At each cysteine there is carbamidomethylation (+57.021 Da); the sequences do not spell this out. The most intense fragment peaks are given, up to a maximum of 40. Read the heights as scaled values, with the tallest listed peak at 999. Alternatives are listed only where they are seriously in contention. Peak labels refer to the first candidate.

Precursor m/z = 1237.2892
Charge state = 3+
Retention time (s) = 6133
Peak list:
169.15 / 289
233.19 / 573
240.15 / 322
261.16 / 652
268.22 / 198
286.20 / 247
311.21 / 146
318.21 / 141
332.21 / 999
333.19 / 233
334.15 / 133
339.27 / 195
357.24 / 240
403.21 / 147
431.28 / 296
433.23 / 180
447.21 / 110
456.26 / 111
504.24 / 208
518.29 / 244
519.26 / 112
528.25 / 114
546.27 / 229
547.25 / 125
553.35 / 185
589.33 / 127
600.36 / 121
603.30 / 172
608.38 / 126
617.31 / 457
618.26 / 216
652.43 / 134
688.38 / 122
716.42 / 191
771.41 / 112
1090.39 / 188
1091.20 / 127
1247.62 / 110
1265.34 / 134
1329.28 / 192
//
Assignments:
608.38: y6
771.41: y7
261.16: b2
332.21: b3
431.28: b4
546.27: b5
617.31: b6
716.42: b7
528.25: b5-H2O
233.19: a2
518.29: a5
589.33: a6
688.38: a7
403.21: y4-NH3 or a4
1090.39: b22++ or y20++
618.26: b6 isotope
Hits:
1) M(+15.99)IAVDAVPAAVGATFTPAQLHTDGIAYLQYTSGSTR (confidence 90%)
PTMs: oxidation on M1
Calculated monoisotopic mass: 3708.8458 Da
Error: +0.0 ppm
Matched intensity: 54%
Cleavages seen: 8 of 35
Measured neutral mass: 3708.846 Da

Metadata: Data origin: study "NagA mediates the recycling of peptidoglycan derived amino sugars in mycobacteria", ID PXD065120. The biological material was derived from Mycolicibacterium smegmatis. Sample details: material: whole cells; medium: Middlebrook 7H9; time: mid-exponential phase (OD600 0.8); genotype: nagA deletion mutant. Protease used: trypsin. The spectra were recorded on Orbitrap Fusion. The fragment scans are low resolution (about ±0.5 m/z).